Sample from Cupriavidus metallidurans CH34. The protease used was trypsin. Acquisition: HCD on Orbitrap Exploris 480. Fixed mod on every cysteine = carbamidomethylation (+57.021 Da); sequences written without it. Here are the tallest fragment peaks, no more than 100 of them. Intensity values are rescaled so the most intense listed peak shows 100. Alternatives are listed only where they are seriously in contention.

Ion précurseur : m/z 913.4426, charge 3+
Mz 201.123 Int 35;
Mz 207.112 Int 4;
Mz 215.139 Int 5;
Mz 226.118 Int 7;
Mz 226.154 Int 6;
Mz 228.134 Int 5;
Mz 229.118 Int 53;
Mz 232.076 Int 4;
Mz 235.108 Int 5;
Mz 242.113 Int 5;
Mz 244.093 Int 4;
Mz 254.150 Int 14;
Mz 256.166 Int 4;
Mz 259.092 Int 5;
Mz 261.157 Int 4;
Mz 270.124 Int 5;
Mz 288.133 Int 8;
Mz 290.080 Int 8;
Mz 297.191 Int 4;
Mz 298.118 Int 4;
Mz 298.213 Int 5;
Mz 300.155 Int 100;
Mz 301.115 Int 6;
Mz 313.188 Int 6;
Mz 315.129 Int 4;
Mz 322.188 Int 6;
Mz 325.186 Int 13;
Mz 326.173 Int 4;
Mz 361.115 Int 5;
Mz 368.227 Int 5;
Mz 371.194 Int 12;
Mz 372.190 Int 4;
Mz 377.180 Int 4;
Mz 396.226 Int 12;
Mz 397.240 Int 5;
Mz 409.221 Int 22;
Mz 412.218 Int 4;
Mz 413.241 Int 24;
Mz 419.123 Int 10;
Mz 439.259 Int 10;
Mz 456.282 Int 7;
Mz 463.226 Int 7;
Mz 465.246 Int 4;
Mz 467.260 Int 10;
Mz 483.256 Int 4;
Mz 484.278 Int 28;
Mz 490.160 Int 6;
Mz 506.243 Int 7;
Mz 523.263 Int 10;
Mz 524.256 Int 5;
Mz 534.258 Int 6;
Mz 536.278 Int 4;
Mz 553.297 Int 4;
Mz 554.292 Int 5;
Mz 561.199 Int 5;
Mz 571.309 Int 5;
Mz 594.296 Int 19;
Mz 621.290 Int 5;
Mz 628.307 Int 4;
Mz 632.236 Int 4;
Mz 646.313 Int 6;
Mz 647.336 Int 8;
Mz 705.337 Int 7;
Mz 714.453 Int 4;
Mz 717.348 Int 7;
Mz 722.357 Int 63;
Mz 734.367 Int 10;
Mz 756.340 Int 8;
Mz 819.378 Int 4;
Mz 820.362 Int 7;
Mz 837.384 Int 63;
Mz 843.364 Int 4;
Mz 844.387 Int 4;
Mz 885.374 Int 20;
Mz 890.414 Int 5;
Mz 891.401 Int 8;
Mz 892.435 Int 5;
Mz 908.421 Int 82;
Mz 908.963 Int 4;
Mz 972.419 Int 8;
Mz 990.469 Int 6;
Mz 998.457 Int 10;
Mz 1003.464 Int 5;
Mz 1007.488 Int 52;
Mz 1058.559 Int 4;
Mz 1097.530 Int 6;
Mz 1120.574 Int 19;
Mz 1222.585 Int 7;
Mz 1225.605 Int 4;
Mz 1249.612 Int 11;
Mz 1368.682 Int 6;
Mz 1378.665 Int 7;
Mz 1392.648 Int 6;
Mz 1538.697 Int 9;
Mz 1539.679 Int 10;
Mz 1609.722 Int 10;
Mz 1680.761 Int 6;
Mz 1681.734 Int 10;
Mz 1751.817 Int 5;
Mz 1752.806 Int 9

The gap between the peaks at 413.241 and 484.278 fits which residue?
gap=71.037; residue=alanine (A); residue mass=71.037

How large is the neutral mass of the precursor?
2737.306 Da = 3 × (m/z − 1.00728).

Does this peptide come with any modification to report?
Reportable modification: yes; deamidation on N20.

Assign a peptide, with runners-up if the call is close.
DLALAYSPGVAAACEEIVAN[Deamidated]QANSFR (confidence 0.99)

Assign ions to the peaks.
b(3): 300.155
y(8): 908.421
y(7): 837.384
y(6): 722.357
b(2): 229.118
y(9): 1007.488
a(2): 201.123
b(5): 484.278
b(4): 413.241
y(3): 409.221
y(5): 594.296
y(10): 1120.574
PGV internal: 254.150
PGVA internal: 325.186
PGVAA internal: 396.226
y(11): 1249.612
CEE internal: 419.123
PGVAAA internal: 467.260
y(4): 523.263
y(14): 1609.722
b(7): 734.367
y(13): 1538.697
y(16) isotope: 1752.806
y(8)-NH3: 891.401
b(6): 647.336
CE internal: 290.080
y(4)-NH3: 506.243
y(7)-NH3: 820.362
y(12): 1378.665
a(5): 456.282
y(6)-NH3: 705.337
y(2): 322.188
y(15): 1680.761
VAAA internal: 313.188
y(9)-NH3: 990.469
ACEE internal: 490.160
y(16): 1751.817
SPG internal: 242.113
LAL internal: 298.213
AY internal: 235.108
EE internal: 259.092
y(8)-H2O: 890.414
ACE internal: 361.115
GVA internal: 228.134
AC internal: 232.076
N[Deamidated]Q internal: 244.093
AN[Deamidated]Q internal: 315.129
ALA internal: 256.166
AY-CO internal: 207.112
y(7)-H2O: 819.378
b(11): 1058.559

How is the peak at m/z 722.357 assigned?
It is y(6) at m/z 722.357: the last 6 residues (QANSFR), charge 1+.

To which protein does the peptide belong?
Fused malic enzyme oxidoreductase phosphotransacetylase (maeB1, Q1LIV8), residues 137 to 162.